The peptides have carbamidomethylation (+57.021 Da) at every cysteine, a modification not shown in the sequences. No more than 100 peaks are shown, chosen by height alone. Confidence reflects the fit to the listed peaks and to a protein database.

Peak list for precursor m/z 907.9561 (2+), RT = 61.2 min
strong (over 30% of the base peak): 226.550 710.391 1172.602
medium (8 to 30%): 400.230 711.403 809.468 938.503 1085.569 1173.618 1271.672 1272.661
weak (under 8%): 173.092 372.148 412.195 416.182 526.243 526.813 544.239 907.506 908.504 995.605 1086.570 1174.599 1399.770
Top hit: TANEQVSFQ[Deamidated]VPNVPAGR (very strong, 99%)
Modifications: deamidation on Q9
Theoretical neutral mass: 1813.8959 Da
Intensity explained: 47%
Bond coverage: 9 of 16
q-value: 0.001
Protein: Yeast cell wall synthesis Kre9/Knh1-like N-terminal domain-containing protein (FOMPIDRAFT_1025419, S8DSU7)
Residues: 72-88
Stretches of unproven order: T1-A2, N3-E4, P11-V13, P14-R17
Peak annotations: b2 (173.092), y4 (400.230), b4 (416.182), b5 (544.239), y7 (710.391), y8 (809.468), y9 (938.503), y10 (1085.569), y10 13C (1086.570), y11 (1172.602), y12 (1271.672)

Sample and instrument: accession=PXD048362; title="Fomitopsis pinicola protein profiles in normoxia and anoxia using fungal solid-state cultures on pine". Material from Fomitopsis pinicola was analysed. Protease: trypsin. Instrument | Orbitrap Exploris 480.